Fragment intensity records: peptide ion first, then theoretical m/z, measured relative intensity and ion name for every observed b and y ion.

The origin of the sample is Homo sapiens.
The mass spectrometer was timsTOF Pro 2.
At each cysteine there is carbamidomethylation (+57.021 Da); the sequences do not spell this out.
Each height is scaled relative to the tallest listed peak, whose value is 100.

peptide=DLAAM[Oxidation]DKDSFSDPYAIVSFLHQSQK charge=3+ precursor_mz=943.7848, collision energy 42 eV
1517.811 43 [y13]
1312.536 11 [b12]
1301.118 11 [y23^2]
1265.600 46 [y22^2]
1257.695 22 [y11]
1197.509 52 [b11]
1186.658 15 [y10]
1170.546 35 [b21^2]
1073.574 59 [y9]
974.505 55 [y8]
971.941 23 [b18^2]
933.973 89 [y16^2]
887.473 14 [y7]
878.890 45 [b16^2]
876.377 12 [b8]
822.348 61 [b15^2]
786.830 27 [b14^2]
761.350 29 [b7]
759.409 65 [y13^2]
740.405 26 [y6]
705.298 48 [b13^2]
656.772 40 [b12^2]
633.255 26 [b6]
629.351 43 [y11^2]
627.321 49 [y5]
593.833 41 [y10^2]
537.291 47 [y9^2]
490.262 24 [y4]
487.756 66 [y8^2]
444.240 100 [y7^2]
362.203 42 [y3]
300.155 60 [b3]

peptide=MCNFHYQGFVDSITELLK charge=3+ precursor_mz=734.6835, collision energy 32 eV
1512.794 12 [y13]
1284.529 15 [b10]
1221.672 26 [y11]
1185.460 44 [b9]
1038.392 33 [b8]
1036.001 27 [y17^2]
1017.583 15 [y9]
971.927 74 [b16^2]
918.514 75 [y8]
803.487 87 [y7]
716.455 54 [y6]
603.371 77 [y5]
593.234 100 [b9^2]
519.700 85 [b8^2]
509.295 63 [y9^2]
406.121 67 [b3]
373.281 50 [y3]
345.628 63 [b5^2]

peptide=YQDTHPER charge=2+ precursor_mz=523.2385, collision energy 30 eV
882.406 23 [y7]
754.348 100 [y6]
639.321 79 [y5]
538.273 50 [y4]
401.214 26 [y3]